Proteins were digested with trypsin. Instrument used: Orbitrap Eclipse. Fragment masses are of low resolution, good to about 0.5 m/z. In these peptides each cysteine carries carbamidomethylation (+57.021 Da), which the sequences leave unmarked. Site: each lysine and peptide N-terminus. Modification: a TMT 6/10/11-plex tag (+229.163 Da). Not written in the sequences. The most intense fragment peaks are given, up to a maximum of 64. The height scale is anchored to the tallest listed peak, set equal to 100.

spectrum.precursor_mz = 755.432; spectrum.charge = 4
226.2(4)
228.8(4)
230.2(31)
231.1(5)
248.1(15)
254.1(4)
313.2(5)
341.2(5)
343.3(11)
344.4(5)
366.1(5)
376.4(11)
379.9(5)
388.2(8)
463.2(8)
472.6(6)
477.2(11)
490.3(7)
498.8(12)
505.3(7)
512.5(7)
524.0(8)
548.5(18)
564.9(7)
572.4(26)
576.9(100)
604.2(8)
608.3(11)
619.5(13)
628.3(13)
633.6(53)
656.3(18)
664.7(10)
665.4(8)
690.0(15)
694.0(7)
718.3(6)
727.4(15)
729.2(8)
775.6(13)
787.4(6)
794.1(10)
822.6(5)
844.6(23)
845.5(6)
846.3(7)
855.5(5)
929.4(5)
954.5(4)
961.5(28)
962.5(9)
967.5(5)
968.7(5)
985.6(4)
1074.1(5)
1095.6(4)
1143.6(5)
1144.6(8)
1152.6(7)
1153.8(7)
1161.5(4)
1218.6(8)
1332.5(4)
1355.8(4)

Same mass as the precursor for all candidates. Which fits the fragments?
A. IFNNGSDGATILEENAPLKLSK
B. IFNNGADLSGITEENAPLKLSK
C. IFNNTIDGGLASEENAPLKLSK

Best fit: B
Matched ions (b and y): 14 for A, 21 for B and 15 for C.

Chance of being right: 0.99
Peak annotations:
* 376.4 = y1 +K
* 463.2 = y2 +S
* 524.0 = y5++ +LKL
* 572.4 = y6++ +P
* 608.3 = y7++ +A
* 665.4 = y8++ +N
* 794.1 = y10++ +EE
* 844.6 = y11++ +T
* 343.3 = b1 +I
* 490.3 = b2 +F
* 718.3 = b4 +NN
* 775.6 = b5 +G
* 961.5 = b7 +AD
* 1161.5 = b9 +LS
* 1218.6 = b10 +G
* 1143.6 = b9-H2O
* 1144.6 = b9-NH3
* 962.5 = b7 M+1